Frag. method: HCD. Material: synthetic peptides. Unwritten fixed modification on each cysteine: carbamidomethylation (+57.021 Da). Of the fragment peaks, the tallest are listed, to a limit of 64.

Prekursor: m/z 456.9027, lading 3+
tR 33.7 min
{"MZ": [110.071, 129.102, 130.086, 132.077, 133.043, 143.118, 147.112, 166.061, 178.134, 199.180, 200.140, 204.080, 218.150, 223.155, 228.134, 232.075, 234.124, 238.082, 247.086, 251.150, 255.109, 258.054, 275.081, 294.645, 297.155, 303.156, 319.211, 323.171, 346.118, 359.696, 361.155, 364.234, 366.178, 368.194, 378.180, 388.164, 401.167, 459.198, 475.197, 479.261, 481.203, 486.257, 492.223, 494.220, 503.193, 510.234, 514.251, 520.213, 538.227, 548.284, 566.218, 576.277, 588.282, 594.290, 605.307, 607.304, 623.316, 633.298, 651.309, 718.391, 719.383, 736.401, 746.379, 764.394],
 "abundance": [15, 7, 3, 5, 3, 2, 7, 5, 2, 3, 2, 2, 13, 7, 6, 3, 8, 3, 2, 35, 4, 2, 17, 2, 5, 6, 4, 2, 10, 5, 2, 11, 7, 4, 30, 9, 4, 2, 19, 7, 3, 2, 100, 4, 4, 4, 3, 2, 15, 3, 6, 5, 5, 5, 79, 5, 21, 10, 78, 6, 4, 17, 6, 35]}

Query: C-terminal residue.
Lysine, symbol K.

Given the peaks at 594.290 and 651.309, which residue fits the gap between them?
Subtraction gives 57.019, which matches the residue mass of glycine (G) (57.021).

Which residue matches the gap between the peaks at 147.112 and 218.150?
The difference is 71.038, which corresponds to alanine (A), residue mass 71.037.

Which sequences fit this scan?
LHLDDGLINCAK (confidence 99%)

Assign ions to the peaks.
492.223 is y4, 605.307 is y5, 651.309 is b6, 251.150 is b2, 764.394 is b7, 378.180 is y3, 623.316 is a6, 475.197 is y4-NH3, 736.401 is a7, 275.081 is int(NC), 110.071 is imm(H), 218.150 is y2, 364.234 is b3, 346.118 is int(NCA), 633.298 is b6-H2O, 388.164 is int(INC), 366.178 is int(HLD), 147.112 is y1, 129.102 is y1-H2O, 223.155 is a2, 479.261 is b4, 228.134 is int(IN), 303.156 is y5 2+, 746.379 is b7-H2O, 718.391 is y6, 576.277 is b10 2+, 594.290 is b5, 588.282 is y5-NH3, 359.696 is y6 2+, 401.167 is int(LDDG), 130.086 is y1-NH3, 481.203 is int(HLDD), 232.075 is int(CA), 133.043 is imm(C(cam)), 247.086 is int(NC-CO), 361.155 is y3-NH3, 200.140 is y2-H2O, 204.080 is int(CA-CO), 294.645 is y5-NH3 2+

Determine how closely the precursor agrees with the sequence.
Theoretical m/z = 456.9029, thus error = -0.3 ppm.

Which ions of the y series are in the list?
y1, y2, y3, y4, y5 and y6.